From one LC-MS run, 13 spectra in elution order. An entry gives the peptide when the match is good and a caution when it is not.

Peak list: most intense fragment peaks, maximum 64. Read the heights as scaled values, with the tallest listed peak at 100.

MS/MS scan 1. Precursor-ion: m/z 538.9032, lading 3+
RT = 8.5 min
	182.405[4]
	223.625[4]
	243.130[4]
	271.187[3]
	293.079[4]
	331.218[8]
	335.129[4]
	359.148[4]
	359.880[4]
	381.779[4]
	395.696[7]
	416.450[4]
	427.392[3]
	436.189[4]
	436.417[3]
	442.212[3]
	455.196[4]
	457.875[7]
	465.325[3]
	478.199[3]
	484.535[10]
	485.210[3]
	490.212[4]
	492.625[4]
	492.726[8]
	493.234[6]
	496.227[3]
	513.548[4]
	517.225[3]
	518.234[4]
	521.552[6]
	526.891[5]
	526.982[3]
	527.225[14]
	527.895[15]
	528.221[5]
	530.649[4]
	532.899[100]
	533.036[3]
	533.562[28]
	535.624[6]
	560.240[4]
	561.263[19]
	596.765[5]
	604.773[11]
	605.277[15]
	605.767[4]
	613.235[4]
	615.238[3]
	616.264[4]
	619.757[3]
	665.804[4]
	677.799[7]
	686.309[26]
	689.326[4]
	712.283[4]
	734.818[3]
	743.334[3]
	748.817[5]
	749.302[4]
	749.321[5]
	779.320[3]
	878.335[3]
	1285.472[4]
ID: ENYSHH[Carbamidomethyl]TQDDRR, probability 70%
Assignments: {"331.218": "y2", "223.625": "y3++", "561.263": "y4", "689.326": "y5", "395.696": "y6++", "492.726": "y7++", "604.773": "y9++", "686.309": "y10++", "457.875": "y10+++", "743.334": "y11++", "677.799": "y10-NH3++", "734.818": "y11-NH3++", "613.235": "b5-H2O", "712.283": "b11-NH3++", "532.899": "p-H2O+++", "605.277": "y9++ M+1"}

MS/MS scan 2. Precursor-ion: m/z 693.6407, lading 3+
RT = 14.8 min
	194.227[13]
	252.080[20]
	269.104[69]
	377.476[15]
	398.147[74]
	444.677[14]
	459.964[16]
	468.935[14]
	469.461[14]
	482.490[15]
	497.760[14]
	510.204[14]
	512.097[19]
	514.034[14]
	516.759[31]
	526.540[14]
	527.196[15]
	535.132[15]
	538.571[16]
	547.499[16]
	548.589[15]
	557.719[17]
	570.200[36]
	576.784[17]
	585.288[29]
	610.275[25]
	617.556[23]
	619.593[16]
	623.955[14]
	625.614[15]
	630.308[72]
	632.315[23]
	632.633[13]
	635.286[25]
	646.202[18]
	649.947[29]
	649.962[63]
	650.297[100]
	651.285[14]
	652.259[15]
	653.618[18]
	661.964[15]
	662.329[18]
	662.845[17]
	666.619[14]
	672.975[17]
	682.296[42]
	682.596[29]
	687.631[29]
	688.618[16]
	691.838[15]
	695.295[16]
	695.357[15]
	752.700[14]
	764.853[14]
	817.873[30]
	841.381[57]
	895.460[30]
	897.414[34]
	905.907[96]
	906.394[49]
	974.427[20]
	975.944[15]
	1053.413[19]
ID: MHEGDEGPGHHHKPGLGEGT, probability 90%
Modified residues: none; Molecular formula: C86H127N29O30S; Backbone bonds with an ion: 9 of 19; From protein: Protein S100-A9 (S100A9, P06702); Location: 94-113; Protein's organism: Homo sapiens; Peptide ends: one end was not made by the enzyme
Assignments: {"630.308": "y7", "895.460": "y9", "516.759": "y10++", "585.288": "y11++", "662.329": "y13++", "841.381": "y17++", "905.907": "y18++", "974.427": "y19++", "649.962": "y19+++", "269.104": "b2", "398.147": "b3", "570.200": "b5", "576.784": "y11-NH3++", "652.259": "b12-H2O++", "687.631": "p-H2O+++", "650.297": "y19+++ M+1"}

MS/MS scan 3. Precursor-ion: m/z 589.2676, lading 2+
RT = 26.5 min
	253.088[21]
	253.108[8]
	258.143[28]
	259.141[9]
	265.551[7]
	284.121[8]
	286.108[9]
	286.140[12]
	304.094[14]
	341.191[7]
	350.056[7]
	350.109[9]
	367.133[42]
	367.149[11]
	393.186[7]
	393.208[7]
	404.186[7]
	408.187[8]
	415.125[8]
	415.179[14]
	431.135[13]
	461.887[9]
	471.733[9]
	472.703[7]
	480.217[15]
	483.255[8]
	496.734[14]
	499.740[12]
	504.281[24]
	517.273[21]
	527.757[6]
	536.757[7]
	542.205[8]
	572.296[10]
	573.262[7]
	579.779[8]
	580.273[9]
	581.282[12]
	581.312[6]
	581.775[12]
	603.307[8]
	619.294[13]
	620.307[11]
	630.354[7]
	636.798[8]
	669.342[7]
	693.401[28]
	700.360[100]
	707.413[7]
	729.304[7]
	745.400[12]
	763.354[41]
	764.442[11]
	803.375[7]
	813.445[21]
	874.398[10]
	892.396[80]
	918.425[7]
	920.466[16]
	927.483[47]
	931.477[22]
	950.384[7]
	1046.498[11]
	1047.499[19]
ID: MDGEEIEVQK, probability 65%
Assignments: {"745.400": "y6", "931.477": "y8", "1046.498": "y9", "304.094": "b3", "258.143": "y2-NH3", "415.125": "b4-H2O", "580.273": "p-H2O++"}

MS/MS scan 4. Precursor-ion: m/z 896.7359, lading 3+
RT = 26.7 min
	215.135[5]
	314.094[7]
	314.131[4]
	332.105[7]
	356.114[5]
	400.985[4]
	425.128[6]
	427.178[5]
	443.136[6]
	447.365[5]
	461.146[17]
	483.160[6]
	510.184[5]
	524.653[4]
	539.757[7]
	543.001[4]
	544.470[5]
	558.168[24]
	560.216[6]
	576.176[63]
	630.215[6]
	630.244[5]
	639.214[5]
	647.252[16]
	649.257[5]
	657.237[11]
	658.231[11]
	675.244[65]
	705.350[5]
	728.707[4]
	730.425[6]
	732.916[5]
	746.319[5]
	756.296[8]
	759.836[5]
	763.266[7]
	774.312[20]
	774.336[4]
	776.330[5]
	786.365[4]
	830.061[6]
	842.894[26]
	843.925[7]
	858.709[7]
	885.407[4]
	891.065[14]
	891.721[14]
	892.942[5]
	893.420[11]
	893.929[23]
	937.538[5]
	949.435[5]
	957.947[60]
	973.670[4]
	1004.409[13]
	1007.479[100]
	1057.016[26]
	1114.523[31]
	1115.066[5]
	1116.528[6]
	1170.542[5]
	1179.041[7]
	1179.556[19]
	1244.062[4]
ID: DSEEDVVETPAVSHDEHTH[Carbamidomethyl]QEIK, probability 10% / DSEEDVVETPAVSHDEH[Carbamidomethyl]THQEIK, probability 10% / DSEEDVVETPAVSH[Carbamidomethyl]DEHTHQEIK, probability 10%
The fragments leave the site open.
Assignments, assuming the first: {"539.757": "y8++", "842.894": "y14++", "893.420": "y15++", "957.947": "y16++", "1007.479": "y17++", "1057.016": "y18++", "1114.523": "y19++", "1179.041": "y20++", "786.365": "y20+++", "332.105": "b3", "461.146": "b4", "576.176": "b5", "675.244": "b6", "774.312": "b7", "1004.409": "b9", "949.435": "y16-NH3++", "1170.542": "y20-NH3++", "314.094": "b3-H2O", "443.136": "b4-H2O", "558.168": "b5-H2O", "657.237": "b6-H2O", "756.296": "b7-H2O", "746.319": "a7", "891.065": "p-NH3+++", "893.929": "y15++ M+1"}

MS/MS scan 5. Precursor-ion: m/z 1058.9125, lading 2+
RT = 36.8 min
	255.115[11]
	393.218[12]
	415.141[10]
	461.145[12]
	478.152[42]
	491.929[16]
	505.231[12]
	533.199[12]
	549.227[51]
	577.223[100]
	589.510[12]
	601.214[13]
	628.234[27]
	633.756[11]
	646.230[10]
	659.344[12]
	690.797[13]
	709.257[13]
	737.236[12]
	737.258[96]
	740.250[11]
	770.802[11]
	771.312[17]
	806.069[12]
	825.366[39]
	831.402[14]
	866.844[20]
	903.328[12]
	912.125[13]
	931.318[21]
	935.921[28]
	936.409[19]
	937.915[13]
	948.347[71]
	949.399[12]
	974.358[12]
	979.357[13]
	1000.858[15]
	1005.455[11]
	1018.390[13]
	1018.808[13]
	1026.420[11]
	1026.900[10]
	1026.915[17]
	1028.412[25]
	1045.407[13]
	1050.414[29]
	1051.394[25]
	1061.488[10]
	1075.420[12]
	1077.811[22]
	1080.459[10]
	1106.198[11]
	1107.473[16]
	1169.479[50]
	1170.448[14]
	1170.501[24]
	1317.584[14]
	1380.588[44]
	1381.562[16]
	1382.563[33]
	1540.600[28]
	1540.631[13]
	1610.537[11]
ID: SGDW[Dioxidation]VC[Carbamidomethyl]PNPSC[Carbamidomethyl]GNM[Oxidation]NFAR, probability 40%
Assignments: {"393.218": "y3", "825.366": "y7", "1169.479": "y10", "1380.588": "y12", "690.797": "y12++", "1540.600": "y13", "770.802": "y13++", "478.152": "b4", "577.223": "b5", "737.258": "b6", "948.347": "b8", "1045.407": "b9", "1610.537": "b14", "633.756": "y11-NH3++", "931.318": "b8-NH3", "549.227": "a5", "709.257": "a6", "1026.915": "p-CH4SO++", "1050.414": "p-NH3++"}

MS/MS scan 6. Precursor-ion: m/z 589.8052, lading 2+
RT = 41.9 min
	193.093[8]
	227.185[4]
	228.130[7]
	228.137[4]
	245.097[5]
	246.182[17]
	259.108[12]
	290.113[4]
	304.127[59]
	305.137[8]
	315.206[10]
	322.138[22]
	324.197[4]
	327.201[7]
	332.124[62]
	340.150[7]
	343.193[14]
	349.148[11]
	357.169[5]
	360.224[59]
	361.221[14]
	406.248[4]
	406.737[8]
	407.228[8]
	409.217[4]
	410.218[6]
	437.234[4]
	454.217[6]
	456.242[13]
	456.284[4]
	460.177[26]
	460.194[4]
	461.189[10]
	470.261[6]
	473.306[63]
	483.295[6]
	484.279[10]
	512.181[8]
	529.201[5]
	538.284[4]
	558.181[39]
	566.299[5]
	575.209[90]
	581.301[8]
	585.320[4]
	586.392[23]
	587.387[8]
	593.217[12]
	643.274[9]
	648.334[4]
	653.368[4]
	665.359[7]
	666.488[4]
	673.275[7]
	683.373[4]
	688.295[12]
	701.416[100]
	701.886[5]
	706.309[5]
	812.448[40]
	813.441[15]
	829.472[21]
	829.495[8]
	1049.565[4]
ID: [Carbamidomethyl]-EYQDLLNVK, probability 20% / E[Carbamidomethyl]YQDLLNVK, probability 15%
The fragments leave the site open.
Assignments, assuming the first: {"246.182": "y2", "360.224": "y3", "473.306": "y4", "586.392": "y5", "701.416": "y6", "829.472": "y7", "593.217": "b4", "706.309": "b5", "343.193": "y3-NH3", "456.284": "y4-NH3", "812.448": "y7-NH3", "406.737": "y7-NH3++", "332.124": "b2-H2O", "460.177": "b3-H2O", "575.209": "b4-H2O", "688.295": "b5-H2O", "322.138": "a2", "581.301": "p-NH3++", "327.201": "int(LNV)", "456.242": "int(DLLN)", "470.261": "int(QDLL)"}

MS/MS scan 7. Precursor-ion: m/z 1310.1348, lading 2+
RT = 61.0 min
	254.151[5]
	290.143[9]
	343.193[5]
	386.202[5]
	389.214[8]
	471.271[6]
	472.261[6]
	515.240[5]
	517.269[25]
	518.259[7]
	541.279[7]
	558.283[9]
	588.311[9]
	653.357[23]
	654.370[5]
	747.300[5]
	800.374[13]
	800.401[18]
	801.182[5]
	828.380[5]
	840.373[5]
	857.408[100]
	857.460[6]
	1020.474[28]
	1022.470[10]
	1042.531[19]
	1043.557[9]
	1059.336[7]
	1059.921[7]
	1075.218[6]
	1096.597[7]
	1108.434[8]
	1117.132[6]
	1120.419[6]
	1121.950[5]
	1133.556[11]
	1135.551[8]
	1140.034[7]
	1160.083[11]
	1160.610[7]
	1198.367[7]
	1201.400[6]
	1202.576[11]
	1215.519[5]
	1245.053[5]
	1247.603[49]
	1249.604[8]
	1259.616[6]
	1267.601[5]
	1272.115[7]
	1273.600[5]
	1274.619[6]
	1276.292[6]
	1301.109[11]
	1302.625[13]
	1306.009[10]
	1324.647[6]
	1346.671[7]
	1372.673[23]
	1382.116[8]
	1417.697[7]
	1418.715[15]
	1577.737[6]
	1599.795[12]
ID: [Carbamidomethyl]-ITAQSIEELC[Carbamidomethyl]AVNLYGPDAQVDR, probability 75%
Assignments: {"290.143": "y2", "389.214": "y3", "517.269": "y4", "588.311": "y5", "857.408": "y8", "1020.474": "y9", "1133.556": "y10", "1247.603": "y11", "1346.671": "y12", "1417.697": "y13", "1577.737": "y14", "343.193": "b3", "558.283": "b5", "800.401": "b7", "1042.531": "b9", "1202.576": "b10", "1273.600": "b11", "1372.673": "b12", "1599.795": "b14", "840.373": "y8-NH3", "254.151": "b2-H2O", "653.357": "b6-H2O", "1301.109": "p-H2O++"}

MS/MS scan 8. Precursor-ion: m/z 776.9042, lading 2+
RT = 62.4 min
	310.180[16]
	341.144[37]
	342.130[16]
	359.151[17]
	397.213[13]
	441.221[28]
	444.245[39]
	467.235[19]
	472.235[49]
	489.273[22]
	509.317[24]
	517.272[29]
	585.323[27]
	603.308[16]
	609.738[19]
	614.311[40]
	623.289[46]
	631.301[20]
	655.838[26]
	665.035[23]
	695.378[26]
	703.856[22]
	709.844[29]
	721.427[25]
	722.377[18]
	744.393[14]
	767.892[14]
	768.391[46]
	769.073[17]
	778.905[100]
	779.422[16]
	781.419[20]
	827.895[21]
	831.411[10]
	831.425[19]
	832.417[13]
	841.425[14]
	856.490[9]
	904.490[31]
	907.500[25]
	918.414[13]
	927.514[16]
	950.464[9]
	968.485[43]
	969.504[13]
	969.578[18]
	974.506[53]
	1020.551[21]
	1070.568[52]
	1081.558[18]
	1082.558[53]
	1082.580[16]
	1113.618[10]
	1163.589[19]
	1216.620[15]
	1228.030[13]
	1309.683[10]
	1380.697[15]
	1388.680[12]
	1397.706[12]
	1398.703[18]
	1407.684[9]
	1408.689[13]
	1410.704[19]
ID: [Carbamidomethyl]-VSDILHSIFSSYK, probability 70%
Assignments: {"310.180": "y2", "397.213": "y3", "631.301": "y5", "744.393": "y6", "831.425": "y7", "968.485": "y8", "1081.558": "y9", "1309.683": "y11", "359.151": "b3", "472.235": "b4", "585.323": "b5", "722.377": "b6", "703.856": "b12++", "950.464": "y8-H2O", "341.144": "b3-H2O", "904.490": "b8-H2O", "1388.680": "b12-H2O", "444.245": "a4", "767.892": "p-H2O++", "768.391": "p-NH3++"}

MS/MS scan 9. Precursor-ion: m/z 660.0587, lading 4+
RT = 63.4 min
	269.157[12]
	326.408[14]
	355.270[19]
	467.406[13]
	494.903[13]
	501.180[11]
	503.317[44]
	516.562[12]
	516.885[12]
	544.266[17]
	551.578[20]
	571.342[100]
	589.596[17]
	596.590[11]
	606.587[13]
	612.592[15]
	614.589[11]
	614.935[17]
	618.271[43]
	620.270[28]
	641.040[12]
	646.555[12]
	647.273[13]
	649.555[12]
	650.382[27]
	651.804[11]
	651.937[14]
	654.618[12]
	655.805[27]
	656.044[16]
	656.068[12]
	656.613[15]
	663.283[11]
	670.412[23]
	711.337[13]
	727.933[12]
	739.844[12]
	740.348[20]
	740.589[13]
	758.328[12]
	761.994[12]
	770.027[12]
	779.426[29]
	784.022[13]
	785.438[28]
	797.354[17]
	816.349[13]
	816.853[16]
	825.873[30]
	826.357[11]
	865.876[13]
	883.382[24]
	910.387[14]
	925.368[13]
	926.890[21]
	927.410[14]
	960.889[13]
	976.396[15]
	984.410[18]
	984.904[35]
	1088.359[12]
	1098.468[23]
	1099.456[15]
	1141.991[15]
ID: KLISEVDSDGDGEISFQEFLTAAK plus a calcium ion in place of two protons (+37.947 Da), site not determined, probability 90%
From protein: Calmodulin-like protein 5 (CALML5, Q9NZT1); Location: 51-74; Protein's organism: Homo sapiens
Assignments: {"503.317": "y5", "650.382": "y6", "779.426": "y7", "711.337": "y12++", "739.844": "y13++", "797.354": "y14++", "825.873": "y15++", "883.382": "y16++", "926.890": "y17++", "984.410": "y18++", "1098.468": "y20++", "1141.991": "y21++", "355.270": "b3", "571.342": "b5", "670.412": "b6", "785.438": "b7", "865.876": "b16++", "816.853": "y15-H2O++", "655.805": "p-NH3++++", "740.348": "y13++ M+1", "984.904": "y18++ M+1"}

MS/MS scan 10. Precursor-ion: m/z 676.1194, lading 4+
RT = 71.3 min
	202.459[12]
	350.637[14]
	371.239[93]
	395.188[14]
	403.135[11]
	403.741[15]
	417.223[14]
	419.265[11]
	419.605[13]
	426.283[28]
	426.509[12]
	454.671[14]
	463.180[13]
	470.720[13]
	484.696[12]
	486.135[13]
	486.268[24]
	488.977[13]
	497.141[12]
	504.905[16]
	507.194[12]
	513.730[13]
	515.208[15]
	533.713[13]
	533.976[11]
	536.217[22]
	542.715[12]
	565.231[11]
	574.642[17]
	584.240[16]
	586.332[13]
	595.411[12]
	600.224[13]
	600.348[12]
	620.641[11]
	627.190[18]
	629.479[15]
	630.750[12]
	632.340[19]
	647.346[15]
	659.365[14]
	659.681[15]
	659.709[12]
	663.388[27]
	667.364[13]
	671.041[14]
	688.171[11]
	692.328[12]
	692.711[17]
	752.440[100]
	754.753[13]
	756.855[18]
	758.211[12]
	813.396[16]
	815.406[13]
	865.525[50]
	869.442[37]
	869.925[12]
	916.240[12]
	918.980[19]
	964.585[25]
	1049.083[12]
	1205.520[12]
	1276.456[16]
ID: GVLRPGTALVLLEAQAATGFVIDPVR with a calcium ion in place of two protons (+37.947 Da) (unlocalised), probability 40%
Assignments: {"371.239": "y3", "486.268": "y4", "869.442": "y16++", "918.980": "y17++", "426.283": "b4", "752.440": "b8", "865.525": "b9", "964.585": "b10", "663.388": "b7-H2O"}

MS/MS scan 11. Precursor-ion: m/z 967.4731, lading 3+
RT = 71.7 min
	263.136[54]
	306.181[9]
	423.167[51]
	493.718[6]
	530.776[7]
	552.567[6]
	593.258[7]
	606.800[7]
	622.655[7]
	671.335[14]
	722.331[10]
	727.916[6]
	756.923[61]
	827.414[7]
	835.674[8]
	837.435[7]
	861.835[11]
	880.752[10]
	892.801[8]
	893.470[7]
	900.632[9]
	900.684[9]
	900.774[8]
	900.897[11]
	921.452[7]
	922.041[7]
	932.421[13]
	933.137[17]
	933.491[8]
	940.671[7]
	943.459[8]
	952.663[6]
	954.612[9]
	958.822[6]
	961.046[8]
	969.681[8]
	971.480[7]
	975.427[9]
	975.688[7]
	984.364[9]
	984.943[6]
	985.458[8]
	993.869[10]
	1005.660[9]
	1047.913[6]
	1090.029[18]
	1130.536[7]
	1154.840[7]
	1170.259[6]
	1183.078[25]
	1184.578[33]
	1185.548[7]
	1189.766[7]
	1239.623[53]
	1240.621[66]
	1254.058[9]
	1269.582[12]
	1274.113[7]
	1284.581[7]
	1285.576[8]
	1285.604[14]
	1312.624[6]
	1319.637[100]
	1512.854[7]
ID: C[Carbamidomethyl]LQQALHTFQNDIHVYPIWLC[Carbamidomethyl]PF, probability 60%
Assignments: {"263.136": "y2", "423.167": "y3", "722.331": "y5", "671.335": "b11++", "1090.029": "b18++", "1183.078": "b19++", "1239.623": "b20++", "1319.637": "b21++"}

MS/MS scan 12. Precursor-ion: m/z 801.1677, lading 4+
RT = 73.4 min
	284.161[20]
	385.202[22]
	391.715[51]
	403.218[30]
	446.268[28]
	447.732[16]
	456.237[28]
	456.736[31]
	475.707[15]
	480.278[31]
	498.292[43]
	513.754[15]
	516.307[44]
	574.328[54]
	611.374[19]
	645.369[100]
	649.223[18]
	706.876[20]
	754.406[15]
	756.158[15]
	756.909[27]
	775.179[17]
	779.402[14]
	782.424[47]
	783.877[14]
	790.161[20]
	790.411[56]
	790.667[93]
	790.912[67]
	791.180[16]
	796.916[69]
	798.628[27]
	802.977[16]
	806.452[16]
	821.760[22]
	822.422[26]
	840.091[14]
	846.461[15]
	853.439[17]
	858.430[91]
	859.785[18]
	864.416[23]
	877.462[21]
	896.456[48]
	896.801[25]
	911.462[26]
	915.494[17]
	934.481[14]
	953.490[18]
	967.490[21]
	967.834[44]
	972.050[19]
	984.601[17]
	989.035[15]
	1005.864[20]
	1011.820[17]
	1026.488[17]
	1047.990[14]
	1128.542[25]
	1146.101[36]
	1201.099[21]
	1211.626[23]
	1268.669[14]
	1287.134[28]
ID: STLTLIPLLGVHEVVFAFVTDEHAQGTLR and a calcium ion in place of two protons (+37.947 Da), position not fixed by the fragments, probability 40%
Assignments: {"446.268": "y4", "574.328": "y5", "645.369": "y6", "782.424": "y7", "391.715": "y7++", "911.462": "y8", "456.237": "y8++", "1026.488": "y9", "513.754": "y9++", "1287.134": "y23++", "858.430": "y23+++", "967.490": "y26+++", "403.218": "b4", "516.307": "b5", "706.876": "b13++", "1146.101": "b21++", "447.732": "y8-NH3++", "284.161": "b3-H2O", "385.202": "b4-H2O", "498.292": "b5-H2O", "611.374": "b6-H2O", "796.916": "p-NH3++++", "456.736": "y8++ M+1"}

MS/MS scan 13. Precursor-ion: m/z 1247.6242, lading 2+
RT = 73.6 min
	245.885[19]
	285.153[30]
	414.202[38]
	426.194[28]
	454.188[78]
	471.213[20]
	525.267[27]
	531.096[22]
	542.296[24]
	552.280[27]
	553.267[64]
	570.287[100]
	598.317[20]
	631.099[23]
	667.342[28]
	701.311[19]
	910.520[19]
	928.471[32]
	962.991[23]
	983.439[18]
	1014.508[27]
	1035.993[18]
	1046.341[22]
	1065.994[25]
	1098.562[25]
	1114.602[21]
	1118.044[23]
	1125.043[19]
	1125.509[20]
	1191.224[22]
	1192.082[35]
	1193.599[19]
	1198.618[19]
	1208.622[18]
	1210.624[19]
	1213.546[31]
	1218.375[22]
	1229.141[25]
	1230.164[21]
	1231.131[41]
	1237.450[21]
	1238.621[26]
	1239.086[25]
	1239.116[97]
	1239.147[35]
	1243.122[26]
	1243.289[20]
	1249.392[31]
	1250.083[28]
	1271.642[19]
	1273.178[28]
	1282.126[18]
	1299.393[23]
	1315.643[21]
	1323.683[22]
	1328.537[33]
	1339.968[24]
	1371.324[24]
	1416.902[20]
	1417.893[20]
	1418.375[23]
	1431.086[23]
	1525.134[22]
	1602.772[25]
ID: QGLN[Deamidated]GVPILSEEELSLLDEFYK, probability 30%
Assignments: {"701.311": "y5", "1014.508": "y8", "962.991": "y16++", "1098.562": "y19++", "414.202": "b4", "471.213": "b5", "570.287": "b6", "667.342": "b7", "1238.621": "b12", "454.188": "b5-NH3", "552.280": "b6-H2O", "553.267": "b6-NH3", "1210.624": "a12", "1239.116": "p-NH3++"}

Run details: The biological material was derived from Homo sapiens. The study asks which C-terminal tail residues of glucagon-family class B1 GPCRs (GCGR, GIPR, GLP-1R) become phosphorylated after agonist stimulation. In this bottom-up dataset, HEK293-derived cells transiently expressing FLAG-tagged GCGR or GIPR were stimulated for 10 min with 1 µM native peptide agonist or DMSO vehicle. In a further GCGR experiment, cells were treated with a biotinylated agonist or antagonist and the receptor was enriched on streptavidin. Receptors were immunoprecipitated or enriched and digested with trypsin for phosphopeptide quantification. Sample conditions: strain: FreeStyle 293-F; material: cells; treatment: vehicle (DMSO); time: 10 min. Proteolysis: trypsin.